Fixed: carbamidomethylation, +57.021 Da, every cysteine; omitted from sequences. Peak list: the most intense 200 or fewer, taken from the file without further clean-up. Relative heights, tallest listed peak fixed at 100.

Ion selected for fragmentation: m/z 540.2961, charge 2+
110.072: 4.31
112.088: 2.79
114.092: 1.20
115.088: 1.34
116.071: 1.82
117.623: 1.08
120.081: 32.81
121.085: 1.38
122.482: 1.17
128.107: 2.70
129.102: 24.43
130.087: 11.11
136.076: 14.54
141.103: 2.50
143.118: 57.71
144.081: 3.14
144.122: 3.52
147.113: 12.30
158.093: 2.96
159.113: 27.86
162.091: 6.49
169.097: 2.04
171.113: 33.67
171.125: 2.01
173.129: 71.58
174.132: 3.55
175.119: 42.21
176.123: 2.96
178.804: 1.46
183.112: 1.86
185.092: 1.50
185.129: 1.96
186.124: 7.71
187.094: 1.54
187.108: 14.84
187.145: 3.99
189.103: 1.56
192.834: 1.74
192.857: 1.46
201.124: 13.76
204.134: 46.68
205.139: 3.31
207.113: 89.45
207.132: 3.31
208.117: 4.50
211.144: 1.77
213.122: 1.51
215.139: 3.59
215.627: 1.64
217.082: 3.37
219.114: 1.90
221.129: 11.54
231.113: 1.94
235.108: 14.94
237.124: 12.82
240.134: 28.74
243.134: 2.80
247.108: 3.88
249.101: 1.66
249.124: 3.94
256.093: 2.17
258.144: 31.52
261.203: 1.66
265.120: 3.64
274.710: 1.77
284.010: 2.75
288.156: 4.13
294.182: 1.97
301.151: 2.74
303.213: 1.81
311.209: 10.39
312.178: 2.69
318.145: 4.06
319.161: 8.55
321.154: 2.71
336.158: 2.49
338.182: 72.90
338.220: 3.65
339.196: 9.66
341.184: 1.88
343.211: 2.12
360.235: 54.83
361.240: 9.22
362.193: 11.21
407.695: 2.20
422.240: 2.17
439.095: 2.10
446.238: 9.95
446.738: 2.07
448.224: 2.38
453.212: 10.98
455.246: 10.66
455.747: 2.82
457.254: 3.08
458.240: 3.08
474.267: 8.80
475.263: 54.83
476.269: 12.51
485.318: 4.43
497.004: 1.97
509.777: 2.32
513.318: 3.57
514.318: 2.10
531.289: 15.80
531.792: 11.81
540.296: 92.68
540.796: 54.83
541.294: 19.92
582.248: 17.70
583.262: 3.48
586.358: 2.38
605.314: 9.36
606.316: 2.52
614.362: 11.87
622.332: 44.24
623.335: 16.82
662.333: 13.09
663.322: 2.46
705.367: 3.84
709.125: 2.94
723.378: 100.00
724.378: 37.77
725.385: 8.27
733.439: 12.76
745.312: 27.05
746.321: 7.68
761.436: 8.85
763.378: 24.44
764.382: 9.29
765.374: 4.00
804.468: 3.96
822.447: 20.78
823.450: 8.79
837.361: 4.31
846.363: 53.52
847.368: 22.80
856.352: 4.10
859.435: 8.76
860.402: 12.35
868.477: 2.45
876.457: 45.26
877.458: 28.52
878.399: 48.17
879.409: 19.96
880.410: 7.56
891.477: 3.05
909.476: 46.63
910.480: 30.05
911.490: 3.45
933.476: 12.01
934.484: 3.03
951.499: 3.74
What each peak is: y1 +R = 175.12, y2 +K = 303.21, y3 +G = 360.24, y4 +D = 475.26, y5 +F = 622.33, y6 +T = 723.38, y6++ = 362.19, y7 +V = 822.45, y8 +S = 909.48, y8++ = 455.25, b2 +GL = 171.11, b3 +S = 258.14, y1-NH3 = 158.09, y3-NH3 = 343.21, y4-H2O = 457.25, y4-NH3 = 458.24, y6-H2O = 705.37, y8-H2O = 891.48, y8-H2O++ = 446.24, b3-H2O = 240.13, a2 = 143.12, precursor-H2O++ = 531.29, precursor++ = 540.30, internal-SV-CO = 159.11, internal-SV-H2O = 169.10, internal-LS-CO = 173.13, internal-LS-H2O = 183.11, internal-GK = 186.12, internal-SV = 187.11, internal-LS = 201.12, internal-TF-CO = 221.13, internal-TF-H2O = 231.11, internal-TF = 249.12, internal-SVT = 288.16, internal-DGK = 301.15, Imm-R-NH3 = 112.09, Imm-F = 120.08, Imm-F iso1 = 121.09, a2 iso1 = 144.12, internal-LS-CO iso1 = 174.13, y1 iso1 = 176.12, y3 iso1 = 361.24, y8-H2O++ iso1 = 446.74, y8++ iso1 = 455.75, y4 iso1 = 476.27, precursor-H2O++ iso1 = 531.79, precursor++ iso1 = 540.80, precursor++ iso2 = 541.29, y5 iso1 = 623.34, y6 iso1 = 724.38, y6 iso2 = 725.39, y7 iso1 = 823.45, y8 iso1 = 910.48, y8 iso2 = 911.49
Hits:
1. GLSVTFDGKR (confidence 99%)
Modifications: none
Elemental formula: C47H78N14O15
Explained intensity: 55%
Bonds covered: 8 of 9
Measured neutral mass: 1078.578 Da
Order not shown by the fragments: G1-L2

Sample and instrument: In terms of species, the sample is from Homo sapiens. Proteolytic enzyme: trypsin. Fragmentation = HCD.